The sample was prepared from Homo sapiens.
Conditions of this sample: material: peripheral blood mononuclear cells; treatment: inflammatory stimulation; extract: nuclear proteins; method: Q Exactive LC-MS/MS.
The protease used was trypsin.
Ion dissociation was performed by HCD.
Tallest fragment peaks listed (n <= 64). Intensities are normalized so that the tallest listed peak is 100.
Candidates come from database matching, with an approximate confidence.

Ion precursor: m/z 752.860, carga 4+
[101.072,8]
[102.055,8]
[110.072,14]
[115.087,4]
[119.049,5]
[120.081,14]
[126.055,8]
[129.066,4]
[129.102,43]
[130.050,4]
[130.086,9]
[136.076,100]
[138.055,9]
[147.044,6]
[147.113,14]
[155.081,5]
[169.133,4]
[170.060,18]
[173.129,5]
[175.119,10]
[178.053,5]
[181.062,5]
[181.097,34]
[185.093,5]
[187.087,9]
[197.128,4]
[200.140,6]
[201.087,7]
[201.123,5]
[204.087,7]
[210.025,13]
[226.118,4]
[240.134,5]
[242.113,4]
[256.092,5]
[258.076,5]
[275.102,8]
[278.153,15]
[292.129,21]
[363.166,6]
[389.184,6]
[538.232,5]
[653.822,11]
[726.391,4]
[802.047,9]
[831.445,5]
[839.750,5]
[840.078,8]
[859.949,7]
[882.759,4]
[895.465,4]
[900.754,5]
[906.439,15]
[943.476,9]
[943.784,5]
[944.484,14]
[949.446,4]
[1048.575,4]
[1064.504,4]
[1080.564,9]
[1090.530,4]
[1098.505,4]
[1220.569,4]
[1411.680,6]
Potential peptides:
  YQAEIPDRLVEGESDNRNQQKMEMK 90%
Mods: none
Formula: C124H202N38O45S2
Explained intensity: 48%
Bonds covered: 8 of 24
Neutral mass: 3007.411 Da
Residues whose order the peaks leave open: Y1-Q2, P6-D15, N16-K21, M22-E23
Assigned peaks:
[101.072,8] = Imm-Q
[102.055,8] = Imm-E
[110.072,14] = unassigned
[115.087,4] = unassigned
[119.049,5] = unassigned
[120.081,14] = unassigned
[126.055,8] = unassigned
[129.066,4] = unassigned
[129.102,43] = y1-H2O
[130.050,4] = unassigned
[130.086,9] = y1-NH3
[136.076,100] = Imm-Y
[138.055,9] = unassigned
[147.044,6] = unassigned
[147.113,14] = y1
[155.081,5] = unassigned
[169.133,4] = unassigned
[170.060,18] = unassigned
[173.129,5] = unassigned
[175.119,10] = unassigned
[178.053,5] = unassigned
[181.062,5] = unassigned
[181.097,34] = unassigned
[185.093,5] = unassigned
[187.087,9] = unassigned
[197.128,4] = unassigned
[200.140,6] = unassigned
[201.087,7] = unassigned
[201.123,5] = unassigned
[204.087,7] = unassigned
[210.025,13] = unassigned
[226.118,4] = unassigned
[240.134,5] = unassigned
[242.113,4] = unassigned
[256.092,5] = unassigned
[258.076,5] = unassigned
[275.102,8] = b2-NH3
[278.153,15] = y2
[292.129,21] = b2
[363.166,6] = b3
[389.184,6] = y3-H2O
[538.232,5] = y4
[653.822,11] = y10++
[726.391,4] = unassigned
[802.047,9] = y20+++
[831.445,5] = unassigned
[839.750,5] = y21+++
[840.078,8] = y21+++ iso1
[859.949,7] = unassigned
[882.759,4] = y22+++
[895.465,4] = unassigned
[900.754,5] = unassigned
[906.439,15] = y23+++
[943.476,9] = unassigned
[943.784,5] = unassigned
[944.484,14] = unassigned
[949.446,4] = unassigned
[1048.575,4] = unassigned
[1064.504,4] = unassigned
[1080.564,9] = unassigned
[1090.530,4] = unassigned
[1098.505,4] = unassigned
[1220.569,4] = unassigned
[1411.680,6] = unassigned